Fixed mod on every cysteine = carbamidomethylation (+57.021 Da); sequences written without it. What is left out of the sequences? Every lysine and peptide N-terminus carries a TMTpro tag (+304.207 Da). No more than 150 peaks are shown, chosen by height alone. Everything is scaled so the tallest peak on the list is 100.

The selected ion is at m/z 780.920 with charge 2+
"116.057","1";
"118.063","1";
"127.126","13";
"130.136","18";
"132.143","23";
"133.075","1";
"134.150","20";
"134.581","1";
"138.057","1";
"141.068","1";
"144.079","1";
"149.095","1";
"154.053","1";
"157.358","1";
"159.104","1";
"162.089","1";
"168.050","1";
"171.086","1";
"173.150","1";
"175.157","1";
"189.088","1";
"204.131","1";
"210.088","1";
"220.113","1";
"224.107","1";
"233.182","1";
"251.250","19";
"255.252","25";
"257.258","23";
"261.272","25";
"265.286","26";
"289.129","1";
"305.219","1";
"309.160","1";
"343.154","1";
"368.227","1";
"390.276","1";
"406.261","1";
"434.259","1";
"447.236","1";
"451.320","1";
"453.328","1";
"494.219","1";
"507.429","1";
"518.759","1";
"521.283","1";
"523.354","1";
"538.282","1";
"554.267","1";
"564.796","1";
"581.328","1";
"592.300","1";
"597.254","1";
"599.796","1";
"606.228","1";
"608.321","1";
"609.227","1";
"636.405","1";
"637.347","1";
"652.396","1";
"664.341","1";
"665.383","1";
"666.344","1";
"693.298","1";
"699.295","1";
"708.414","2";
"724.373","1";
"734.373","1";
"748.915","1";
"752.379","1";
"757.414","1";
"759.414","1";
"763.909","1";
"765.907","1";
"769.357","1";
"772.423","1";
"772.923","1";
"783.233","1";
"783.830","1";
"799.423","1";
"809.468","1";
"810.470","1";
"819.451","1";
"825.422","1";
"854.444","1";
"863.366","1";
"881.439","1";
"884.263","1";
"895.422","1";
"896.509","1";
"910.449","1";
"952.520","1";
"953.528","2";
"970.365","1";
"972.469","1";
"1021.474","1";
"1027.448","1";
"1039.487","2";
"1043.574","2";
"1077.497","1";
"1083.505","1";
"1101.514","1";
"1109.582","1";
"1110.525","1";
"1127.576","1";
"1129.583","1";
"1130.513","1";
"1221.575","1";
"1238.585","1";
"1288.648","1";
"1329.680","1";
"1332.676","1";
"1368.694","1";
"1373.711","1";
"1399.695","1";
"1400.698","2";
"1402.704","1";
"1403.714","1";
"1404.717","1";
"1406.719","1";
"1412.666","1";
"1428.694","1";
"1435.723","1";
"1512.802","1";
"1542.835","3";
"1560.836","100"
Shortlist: {"ESSGSTGEAK": "probable"}
PTMs: only the fixed ones
Elemental formula: C52[13C]14H111N13[15N]4O25
Theoretical neutral mass: 1559.8288 Da
Share of listed intensity explained: 56%
Precursor neutral mass: 1559.825 Da
Order taken from the database: none
Fragment ions:
127.126	reporter ion
130.136	reporter ion
132.143	reporter ion
134.150	reporter ion
406.261	a(1)
434.259	b(1)
451.320	y(1)
521.283	b(2)
608.321	b(3)
708.414	y(4)
734.373	b(5)-H2O
752.379	b(5)
772.423	p-NH3²⁺
772.923	p-NH3²⁺ M+1
809.468	y(5)
896.509	y(6)
910.449	b(7)
953.528	y(7)
1021.474	b(8)-H2O
1039.487	b(8)
1109.582	y(9)-H2O
1110.525	b(9)
1127.576	y(9)
1560.836	p

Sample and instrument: Material from Cricetulus griseus was analysed. Experimental condition: run type: fraction series; strain: CHO-K1 GS; material: cells; extract: tryptic peptides, high pH reversed-phase fraction; fraction: fraction 1. The protease used was trypsin. Spectra from timsTOF Pro.